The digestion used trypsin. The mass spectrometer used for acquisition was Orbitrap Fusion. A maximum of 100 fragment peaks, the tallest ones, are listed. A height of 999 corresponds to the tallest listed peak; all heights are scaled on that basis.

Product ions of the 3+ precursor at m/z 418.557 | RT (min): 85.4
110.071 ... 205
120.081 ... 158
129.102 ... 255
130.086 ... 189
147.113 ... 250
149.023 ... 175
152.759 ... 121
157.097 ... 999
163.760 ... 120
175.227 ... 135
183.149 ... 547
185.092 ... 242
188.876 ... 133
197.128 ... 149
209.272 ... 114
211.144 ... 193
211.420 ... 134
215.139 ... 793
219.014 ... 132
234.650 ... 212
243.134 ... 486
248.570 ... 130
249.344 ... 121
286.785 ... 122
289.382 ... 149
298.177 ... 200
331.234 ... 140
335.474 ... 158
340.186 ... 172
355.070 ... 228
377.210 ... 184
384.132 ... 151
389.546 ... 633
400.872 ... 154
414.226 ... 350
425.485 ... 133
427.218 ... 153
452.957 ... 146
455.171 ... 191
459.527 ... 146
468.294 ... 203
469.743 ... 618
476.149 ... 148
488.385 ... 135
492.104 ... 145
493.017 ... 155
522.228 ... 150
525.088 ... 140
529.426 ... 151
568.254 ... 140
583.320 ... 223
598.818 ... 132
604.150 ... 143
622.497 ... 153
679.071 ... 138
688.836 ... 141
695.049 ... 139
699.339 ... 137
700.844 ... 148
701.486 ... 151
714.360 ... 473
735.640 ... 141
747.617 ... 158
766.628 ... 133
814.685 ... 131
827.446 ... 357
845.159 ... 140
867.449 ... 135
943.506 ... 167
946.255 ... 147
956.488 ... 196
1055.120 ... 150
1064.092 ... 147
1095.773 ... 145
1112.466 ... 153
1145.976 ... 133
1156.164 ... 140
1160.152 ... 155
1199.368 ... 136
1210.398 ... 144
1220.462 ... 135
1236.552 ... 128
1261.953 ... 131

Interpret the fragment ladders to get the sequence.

At charge 3+, a precursor m/z of 418.557 gives a neutral mass of 1252.649 Da.

Series: y; read from: C-terminus; start: water plus a proton (19.018):
y1 147.113: +128.095 = K
y3 331.234: +184.121 = a gap that could be A + L/I
y4 468.294: +137.060 = H
y5 583.320: +115.026 = D
y6 714.360: +131.040 = M
y7 827.446: +113.086 = L/I
y8 956.488: +129.042 = E
Delta (MH+ - last y): 297.17 = residues left unassigned

Here is the b series, read from the N-terminus and starting from a proton (1.007):
b2 185.092: +184.085 = a gap that could be P + S
b3 298.177: +113.085 = L/I
b4 427.218: +129.041 = E

Combined: [gap 184.085]LELMDH[gap 184.121]K. These steps give only the mass of each gap. Mass does not tell L from I, so L stands for either.

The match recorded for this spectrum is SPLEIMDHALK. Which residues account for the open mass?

184.085: SP, 184.085 by calculation
184.121: AL, 184.121 by calculation
Peptide mass: 1252.649 Da (calculated).

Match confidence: confident
Peak labels: y1 (147.113); y3 (331.234); y4 (468.294); y4 2+ (234.650); y5 (583.320); y6 (714.360); y7 (827.446); y7 2+ (414.226); y8 (956.488); y10 3+ (389.546); b2 (185.092); b3 (298.177); b4 (427.218); y1-H2O (129.102); y1-NH3 (130.086); y8-H2O 2+ (469.743); a2 (157.097); PLE internal (340.186); MDH internal (384.132); MDHA internal (455.171); PLEIMD internal (699.339); immonium H (110.071)